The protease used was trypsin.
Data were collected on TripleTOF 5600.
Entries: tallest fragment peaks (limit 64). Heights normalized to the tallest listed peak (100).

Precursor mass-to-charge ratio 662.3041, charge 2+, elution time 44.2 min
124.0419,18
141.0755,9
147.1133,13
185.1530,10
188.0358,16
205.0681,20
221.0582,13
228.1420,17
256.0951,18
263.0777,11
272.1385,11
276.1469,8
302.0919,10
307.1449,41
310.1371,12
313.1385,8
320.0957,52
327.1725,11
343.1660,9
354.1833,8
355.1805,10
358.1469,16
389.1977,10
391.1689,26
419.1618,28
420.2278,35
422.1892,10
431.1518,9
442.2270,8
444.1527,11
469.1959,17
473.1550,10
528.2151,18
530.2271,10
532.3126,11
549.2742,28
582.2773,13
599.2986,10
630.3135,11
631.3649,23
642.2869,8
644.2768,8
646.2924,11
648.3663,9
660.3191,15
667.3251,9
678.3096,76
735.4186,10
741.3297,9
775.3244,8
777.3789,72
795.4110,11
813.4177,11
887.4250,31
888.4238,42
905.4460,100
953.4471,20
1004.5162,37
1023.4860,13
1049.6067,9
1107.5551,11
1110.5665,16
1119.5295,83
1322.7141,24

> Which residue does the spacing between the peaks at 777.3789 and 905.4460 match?
Gap: 128.0671 | Match: glutamine (Q) | Residue mass: 128.0586

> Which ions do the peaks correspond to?
m/z 905.4460: y(7)
m/z 1119.5295: y(9)
m/z 678.3096: y(5)
m/z 777.3789: y(6)
m/z 320.0957: b(3)
m/z 888.4238: y(7)-17
m/z 307.1449: y(2)
m/z 1004.5162: y(8)
m/z 420.2278: y(3)
m/z 887.4250: y(7)-18
m/z 419.1618: b(4)
m/z 549.2742: y(4)
m/z 391.1689: a(4)
m/z 205.0681: b(2)
m/z 256.0951: b(3)-64
m/z 147.1133: y(1)
m/z 646.2924: b(6)
m/z 389.1977: y(6)(2+)
m/z 343.1660: internal DVQ
m/z 775.3244: b(7)

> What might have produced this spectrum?
GM[Oxidation]DVQVEELC[Carbamidomethyl]K
Estimated confidence: 0.99
Other possibilities: nothing close

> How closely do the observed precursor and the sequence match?
theoretical_mz=662.2996; error=+6.8 ppm.

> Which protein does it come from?
DNA damage-binding protein 1b (DDB1B, O49552), residues 1069 to 1079; number of other genes with the same peptide: 2.